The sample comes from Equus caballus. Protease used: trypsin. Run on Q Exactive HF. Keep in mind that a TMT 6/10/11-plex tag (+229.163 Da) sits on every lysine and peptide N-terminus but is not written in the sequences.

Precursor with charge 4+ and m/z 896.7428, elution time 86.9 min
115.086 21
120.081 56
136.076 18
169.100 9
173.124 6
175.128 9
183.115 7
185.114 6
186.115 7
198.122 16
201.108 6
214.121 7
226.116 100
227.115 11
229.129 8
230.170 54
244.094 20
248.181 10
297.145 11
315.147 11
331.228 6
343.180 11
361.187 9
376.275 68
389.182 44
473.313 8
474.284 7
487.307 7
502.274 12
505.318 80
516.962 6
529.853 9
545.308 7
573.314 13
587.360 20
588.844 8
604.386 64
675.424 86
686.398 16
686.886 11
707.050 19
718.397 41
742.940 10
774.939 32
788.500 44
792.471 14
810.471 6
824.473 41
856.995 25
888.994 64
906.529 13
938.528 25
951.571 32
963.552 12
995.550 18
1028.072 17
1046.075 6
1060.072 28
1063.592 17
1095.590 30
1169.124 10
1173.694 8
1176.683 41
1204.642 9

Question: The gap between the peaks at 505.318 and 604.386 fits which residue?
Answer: gap=99.068; residue=valine (V); residue mass=99.068

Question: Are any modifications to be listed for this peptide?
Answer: Yes, it has oxidation on M8.

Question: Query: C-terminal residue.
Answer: Lysine [K].

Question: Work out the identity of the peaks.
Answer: {"y4": 675.424, "y2": 505.318, "y1": 376.275, "y3": 604.386, "b12^2": 888.994, "imm(F)": 120.081, "tag ion": 230.170, "internal-PQY": 389.182, "y5": 788.500, "b9^2": 718.397, "y8": 1176.683, "b11^2": 824.473, "y6": 951.571, "b10^2": 774.939, "b16^2": 1095.590, "b15^2": 1060.072, "b13^2": 938.528, "b7^2": 587.360, "internal-NE": 244.094, "imm(Y)": 136.076, "b14^2": 995.550, "b17^2": 1169.124, "b18^2": 1204.642, "b6^2": 529.853, "y8^2": 588.844, "y2-H2O": 487.307}

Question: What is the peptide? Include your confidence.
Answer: TGLSLKDM[+15.9949]DLVEVNEAFAPQYLAVEK
Confidence in the match: high

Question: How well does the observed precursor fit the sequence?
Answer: Taking 896.7439 as the calculated m/z, the error equals -1.2 ppm.